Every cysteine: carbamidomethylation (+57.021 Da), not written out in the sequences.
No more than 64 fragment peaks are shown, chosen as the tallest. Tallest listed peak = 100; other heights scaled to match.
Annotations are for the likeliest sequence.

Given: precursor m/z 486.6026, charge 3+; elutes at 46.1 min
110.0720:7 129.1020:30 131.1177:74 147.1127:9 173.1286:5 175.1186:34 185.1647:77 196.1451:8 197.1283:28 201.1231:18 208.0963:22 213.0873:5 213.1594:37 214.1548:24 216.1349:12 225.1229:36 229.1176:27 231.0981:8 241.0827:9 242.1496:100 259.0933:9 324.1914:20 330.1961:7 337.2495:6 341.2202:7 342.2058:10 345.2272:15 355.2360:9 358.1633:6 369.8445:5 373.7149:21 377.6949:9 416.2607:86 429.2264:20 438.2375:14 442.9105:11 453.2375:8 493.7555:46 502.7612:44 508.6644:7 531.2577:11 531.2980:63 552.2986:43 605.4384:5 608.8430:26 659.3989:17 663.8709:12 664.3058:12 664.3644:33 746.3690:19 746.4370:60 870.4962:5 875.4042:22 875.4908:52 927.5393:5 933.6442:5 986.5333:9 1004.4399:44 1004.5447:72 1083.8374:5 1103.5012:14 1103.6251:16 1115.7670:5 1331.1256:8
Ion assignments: y1 at 175.12, a2 at 214.15, b2-NH3 at 225.12, b2 at 242.15, int. LVE-H2O at 324.19, y6^2 at 330.20, int. QLV at 341.22, int. LVE at 342.21, y3 at 345.23, b3 at 355.24, int. VEE at 358.16, y7^2 at 373.71, y4 at 416.26, y8-H2O^2 at 429.23, y8^2 at 438.24, y9-H2O^2 at 493.76, y9^2 at 502.76, y5 at 531.30, y10^2 at 552.30, y11^2 at 608.84, y6 at 659.40, y12-H2O^2 at 663.87, y12-NH3^2 at 664.36, b8 at 927.54
ID: LQLVEESKDAGIR
Probability correct: 99%
Other contenders: none close
Modifications: none | Calculated mass: 1456.7886 Da | Precursor mass error: -1.8 ppm | Matched intensity: 47% | Protein's organism: Homo sapiens | Residues whose order the peaks leave open: L1-Q2, G11-I12

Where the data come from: Taxonomy: Homo sapiens. Conditions of this sample: clinical group: histologically normal; time: adult; material: frontal cortex; extract: basic reversed-phase peptide fractionation; method: basic reversed-phase fractionation, LTQ Orbitrap Elite; fraction: 15. Fragmentation method: HCD.